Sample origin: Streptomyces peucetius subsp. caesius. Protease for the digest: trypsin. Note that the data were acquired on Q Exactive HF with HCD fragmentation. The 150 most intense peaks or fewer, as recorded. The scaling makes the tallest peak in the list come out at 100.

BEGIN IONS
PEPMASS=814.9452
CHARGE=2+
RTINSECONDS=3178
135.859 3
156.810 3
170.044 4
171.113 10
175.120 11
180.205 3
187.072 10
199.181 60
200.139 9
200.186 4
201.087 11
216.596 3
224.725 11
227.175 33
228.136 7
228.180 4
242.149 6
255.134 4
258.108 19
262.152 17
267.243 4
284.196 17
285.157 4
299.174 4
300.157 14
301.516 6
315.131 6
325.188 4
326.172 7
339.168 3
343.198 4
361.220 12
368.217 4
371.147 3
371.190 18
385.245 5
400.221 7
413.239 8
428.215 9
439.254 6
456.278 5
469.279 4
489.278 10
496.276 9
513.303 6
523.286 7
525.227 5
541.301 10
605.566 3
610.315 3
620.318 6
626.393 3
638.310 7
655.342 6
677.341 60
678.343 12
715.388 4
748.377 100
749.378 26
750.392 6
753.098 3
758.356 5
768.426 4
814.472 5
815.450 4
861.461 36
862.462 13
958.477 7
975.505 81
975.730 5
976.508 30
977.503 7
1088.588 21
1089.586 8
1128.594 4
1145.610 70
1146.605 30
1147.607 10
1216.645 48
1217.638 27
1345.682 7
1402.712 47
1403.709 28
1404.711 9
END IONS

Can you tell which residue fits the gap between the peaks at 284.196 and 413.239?
With a residue mass of 129.043, glutamate (E) matches the gap of 129.043.

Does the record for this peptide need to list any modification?
No reportable modification.

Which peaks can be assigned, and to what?
| m/z | ion |
|---|---|
| 175.120 | y1+ +R |
| 262.152 | y2+ +S |
| 361.220 | y3+ +V |
| 489.278 | y4+ +Q |
| 620.318 | y5+ +M |
| 677.341 | y6+ +G |
| 748.377 | y7+ +A |
| 861.461 | y8+ +I |
| 975.505 | y9+ +N |
| 1088.588 | y10+ +L |
| 1145.610 | y11+ +G |
| 1216.645 | y12+ +A |
| 1345.682 | y13+ +E |
| 1402.712 | y14+ +G |
| 227.175 | b2+ +IL |
| 284.196 | b3+ +G |
| 413.239 | b4+ +E |
| 541.301 | b6+ +AG |
| 768.426 | b8+ +LN |
| 958.477 | y9-NH3+ |
| 523.286 | b6-H2O+ |
| 199.181 | a2+ |
| 385.245 | a4+ |
| 513.303 | a6+ |
| 171.113 | LG internal |
| 187.072 | GE internal |
| 200.139 | LN-CO internal |
| 201.087 | EA internal |
| 228.136 | LN internal |
| 242.149 | AGL internal |
| 258.108 | GEA internal |
| 285.157 | GLN internal |
| 299.174 | NIA internal |
| 300.157 | LGE internal |
| 315.131 | GEAG internal |
| 371.190 | LGEA internal |
| 200.186 | a2+ iso1 |
| 228.180 | b2+ iso1 |
| 678.343 | y6+ iso1 |
| 749.378 | y7+ iso1 |
| 862.462 | y8+ iso1 |
| 976.508 | y9+ iso1 |
| 977.503 | y9+ iso2 |
| 1089.586 | y10+ iso1 |
| 1146.605 | y11+ iso1 |
| 1147.607 | y11+ iso2 |
| 1217.638 | y12+ iso1 |
| 1403.709 | y14+ iso1 |
| 1404.711 | y14+ iso2 |

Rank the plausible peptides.
ILGEAGLNIAGMQVSR
Estimated probability: 99%

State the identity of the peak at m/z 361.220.
m/z 361.220 is labelled y3+, which refers to the last 3 residues (VSR), charge 1+.

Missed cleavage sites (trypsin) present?
No, none.

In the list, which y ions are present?
y1, y2, y3, y4, y5, y6, y7, y8, y9, y10, y11, y12, y13 and y14.

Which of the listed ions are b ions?
b2, b3, b4, b6 and b8.